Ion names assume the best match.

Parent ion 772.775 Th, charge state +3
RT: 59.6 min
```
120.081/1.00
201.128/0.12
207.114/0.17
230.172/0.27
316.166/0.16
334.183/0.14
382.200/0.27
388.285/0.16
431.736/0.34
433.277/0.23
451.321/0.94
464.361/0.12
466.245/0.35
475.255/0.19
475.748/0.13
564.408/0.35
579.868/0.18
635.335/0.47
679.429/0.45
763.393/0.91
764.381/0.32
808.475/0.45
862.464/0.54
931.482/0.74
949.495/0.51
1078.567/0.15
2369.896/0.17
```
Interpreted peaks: 451.321 -> y1; 564.408 -> y2; 679.429 -> y3; 808.475 -> y4; 433.277 -> b1; 635.335 -> b3; 763.393 -> b4; 862.464 -> b5; 949.495 -> b6; 931.482 -> b6-H2O; 120.081 -> imm. F
Possible identities: {"[TMTpro]-QSDQVSFVSLIEDLK[TMTpro]": "firm, 99%"}
Molecular formula: C91[13C]14H172N20[15N]4O33 | Theoretical neutral mass: 2315.2870 Da | Intensity explained: 67% | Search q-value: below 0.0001 | Species: Mus musculus | Order not shown by the fragments: S2-D3, F7-I11

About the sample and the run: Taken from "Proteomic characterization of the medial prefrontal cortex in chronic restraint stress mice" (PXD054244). In terms of species, the sample is from Mus musculus. Protease used: trypsin. Tandem mass spectra were obtained on Orbitrap Fusion Lumos.